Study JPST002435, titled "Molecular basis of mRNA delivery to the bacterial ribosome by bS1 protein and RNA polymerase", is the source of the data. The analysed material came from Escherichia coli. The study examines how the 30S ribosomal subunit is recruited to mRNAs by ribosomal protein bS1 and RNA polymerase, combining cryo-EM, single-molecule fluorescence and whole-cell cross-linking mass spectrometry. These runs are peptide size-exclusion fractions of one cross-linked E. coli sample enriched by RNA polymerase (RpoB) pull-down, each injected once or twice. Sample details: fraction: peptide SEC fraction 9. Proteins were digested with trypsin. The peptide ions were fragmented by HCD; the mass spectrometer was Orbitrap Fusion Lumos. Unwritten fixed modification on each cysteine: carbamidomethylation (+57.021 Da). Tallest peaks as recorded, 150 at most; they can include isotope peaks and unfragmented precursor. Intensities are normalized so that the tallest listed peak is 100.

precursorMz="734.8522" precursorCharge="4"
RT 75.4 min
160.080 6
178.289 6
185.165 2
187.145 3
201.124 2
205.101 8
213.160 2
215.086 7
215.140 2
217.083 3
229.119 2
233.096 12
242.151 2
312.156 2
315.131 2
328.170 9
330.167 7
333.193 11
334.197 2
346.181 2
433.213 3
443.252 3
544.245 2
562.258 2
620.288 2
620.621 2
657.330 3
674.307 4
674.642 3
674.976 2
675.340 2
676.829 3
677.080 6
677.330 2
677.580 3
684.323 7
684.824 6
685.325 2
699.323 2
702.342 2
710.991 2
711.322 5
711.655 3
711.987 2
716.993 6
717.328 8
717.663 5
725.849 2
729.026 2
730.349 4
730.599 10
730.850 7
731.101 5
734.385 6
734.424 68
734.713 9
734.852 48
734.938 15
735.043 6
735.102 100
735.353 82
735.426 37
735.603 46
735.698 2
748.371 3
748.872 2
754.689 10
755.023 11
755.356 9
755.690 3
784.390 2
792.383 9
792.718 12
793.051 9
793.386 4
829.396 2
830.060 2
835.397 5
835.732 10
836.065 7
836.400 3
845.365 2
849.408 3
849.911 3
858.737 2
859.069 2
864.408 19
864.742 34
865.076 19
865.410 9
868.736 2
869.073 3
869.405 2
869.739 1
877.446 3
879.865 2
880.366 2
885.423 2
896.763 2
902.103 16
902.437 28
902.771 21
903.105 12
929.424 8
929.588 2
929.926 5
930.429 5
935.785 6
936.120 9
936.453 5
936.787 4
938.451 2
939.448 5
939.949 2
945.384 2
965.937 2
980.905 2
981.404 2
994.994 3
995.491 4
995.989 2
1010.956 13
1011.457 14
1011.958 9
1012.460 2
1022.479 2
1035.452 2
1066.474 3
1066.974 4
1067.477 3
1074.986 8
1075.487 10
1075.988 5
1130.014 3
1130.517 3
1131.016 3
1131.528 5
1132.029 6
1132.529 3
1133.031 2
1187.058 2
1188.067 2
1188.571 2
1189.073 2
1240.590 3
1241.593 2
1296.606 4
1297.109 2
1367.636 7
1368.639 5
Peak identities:
- TI-28 internal, 187.145
- IS internal, 201.124
- a2, 205.101
- b2-18, 215.086
- TI internal, 215.140
- SE internal, 217.083
- b2, 233.096
- LQ internal, 242.151
- ISE-18 internal, 312.156
- b3-18, 328.170
- ISE internal, 330.167
- y2, 333.193
- y2 isotope, 334.197
- b3, 346.181
- b4, 433.213
- ISEL internal, 443.252
- b5-18, 544.245
- b5, 562.258
- b6-18, 657.330
- y17^3+, 674.307
- y17^3+ isotope, 674.642
- y17^3+ 2nd isotope, 674.976
- b6, 675.340
- y23^4+, 676.829
- y23^4+ isotope, 677.080
- y23^4+ 2nd isotope, 677.330
- y23^4+ 3rd isotope, 677.580
- y12^2+, 684.323
- y12^2+ isotope, 684.824
- y12^2+ 2nd isotope, 685.325
- y5, 699.323
- y18^3+, 716.993
- y18^3+ isotope, 717.328
- y18^3+ 2nd isotope, 717.663
- precursor-18^4+, 730.349
- precursor-17^4+, 730.599
- precursor-17^4+ isotope, 730.850
- precursor-17^4+ 2nd isotope, 731.101
- precursor^4+, 734.852
- precursor^4+ isotope, 735.102
- precursor^4+ 2nd isotope, 735.353
- precursor^4+ 3rd isotope, 735.603
- y13^2+, 748.371
- y13^2+ isotope, 748.872
- y19^3+, 754.689
- y19^3+ isotope, 755.023
- y19^3+ 2nd isotope, 755.356
- y19^3+ 3rd isotope, 755.690
- b21^3+, 792.383
- b21^3+ isotope, 792.718
- b21^3+ 2nd isotope, 793.051
- b21^3+ 3rd isotope, 793.386
- y21^3+, 835.397
- y21^3+ isotope, 835.732
- y21^3+ 2nd isotope, 836.065
- y21^3+ 3rd isotope, 836.400
- y15^2+, 849.408
- y15^2+ isotope, 849.911
- y22^3+, 864.408
- y22^3+ isotope, 864.742
- y22^3+ 2nd isotope, 865.076
- y22^3+ 3rd isotope, 865.410
- b23^3+, 868.736
- b23^3+ isotope, 869.073
- b23^3+ 2nd isotope, 869.405
- b23^3+ 3rd isotope, 869.739
- y7, 885.423
- y23^3+, 902.103
- y23^3+ isotope, 902.437
- y23^3+ 2nd isotope, 902.771
- y23^3+ 3rd isotope, 903.105
- y16^2+, 929.424
- y16^2+ isotope, 929.926
- y16^2+ 2nd isotope, 930.429
- y24^3+, 935.785
- y24^3+ isotope, 936.120
- y24^3+ 2nd isotope, 936.453
- y24^3+ 3rd isotope, 936.787
- y17^2+, 1010.956
- y17^2+ isotope, 1011.457
- y17^2+ 2nd isotope, 1011.958
- y17^2+ 3rd isotope, 1012.460
- y18-17^2+, 1066.474
- y18-17^2+ isotope, 1066.974
- y18-17^2+ 2nd isotope, 1067.477
- y18^2+, 1074.986
- y18^2+ isotope, 1075.487
- y18^2+ 2nd isotope, 1075.988
- y19^2+, 1131.528
- y19^2+ isotope, 1132.029
- y19^2+ 2nd isotope, 1132.529
- y19^2+ 3rd isotope, 1133.031
- b21^2+, 1188.067
- b21^2+ isotope, 1188.571
- b21^2+ 2nd isotope, 1189.073
- y12, 1367.636
- y12 isotope, 1368.639
Possible identities:
#1 MTISELLQYCMAKPGAEQSVHNDWK (prob. 99%)
Mods: only the fixed ones
Chemical formula: C127H198N34O40S3
Bonds covered: 16 of 24
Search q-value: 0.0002
Source protein: Uncharacterized protein YjbR (yjbR, P0AF51)
Location: 1-25
Taxon: Escherichia coli
Measured neutral mass: 2935.380 Da
Order not fixed by the main ion series: M11-A12, P14-Q18, S19-V20, N22-D23, W24-K25